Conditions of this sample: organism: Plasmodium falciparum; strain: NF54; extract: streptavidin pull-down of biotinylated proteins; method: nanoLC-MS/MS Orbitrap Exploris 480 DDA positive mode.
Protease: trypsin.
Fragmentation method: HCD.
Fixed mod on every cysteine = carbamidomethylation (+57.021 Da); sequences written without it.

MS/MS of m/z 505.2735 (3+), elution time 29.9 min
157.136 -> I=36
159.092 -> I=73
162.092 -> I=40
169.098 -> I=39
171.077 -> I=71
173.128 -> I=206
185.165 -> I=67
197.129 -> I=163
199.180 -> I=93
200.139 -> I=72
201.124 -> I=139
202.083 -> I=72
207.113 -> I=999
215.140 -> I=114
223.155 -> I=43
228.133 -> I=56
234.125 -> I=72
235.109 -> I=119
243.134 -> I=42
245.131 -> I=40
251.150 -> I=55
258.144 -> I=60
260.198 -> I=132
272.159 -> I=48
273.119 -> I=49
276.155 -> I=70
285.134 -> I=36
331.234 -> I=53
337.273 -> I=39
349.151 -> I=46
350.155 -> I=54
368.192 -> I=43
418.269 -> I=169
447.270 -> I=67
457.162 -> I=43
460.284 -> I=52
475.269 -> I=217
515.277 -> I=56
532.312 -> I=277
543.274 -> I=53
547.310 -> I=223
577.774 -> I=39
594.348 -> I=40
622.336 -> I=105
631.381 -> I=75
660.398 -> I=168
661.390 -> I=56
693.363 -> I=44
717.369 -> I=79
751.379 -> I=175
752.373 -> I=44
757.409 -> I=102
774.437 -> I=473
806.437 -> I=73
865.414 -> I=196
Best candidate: ELLHFENVNSALK
How sure: very high, 99%
PTMs: none | Chemical formula: C68H108N18O21 | Calculated mass: 1512.7936 Da | Precursor mass error: +3.3 ppm | Bonds covered: 6 of 12 | Neutral mass: 1512.799 Da
Peak annotations:
m/z 260.20: y2+
m/z 331.23: y3+
m/z 418.27: y4+
m/z 532.31: y5+
m/z 631.38: y6+
m/z 243.13: b2+
m/z 201.12: y4-NH3++
m/z 515.28: y5-NH3+
m/z 258.14: y5-NH3++
m/z 475.27: b4-H2O+
m/z 622.34: b5-H2O+
m/z 751.38: b6-H2O+
m/z 865.41: b7-H2O+
m/z 215.14: a2+
m/z 757.41: prec++
m/z 272.16: internal SAL
m/z 273.12: internal NSA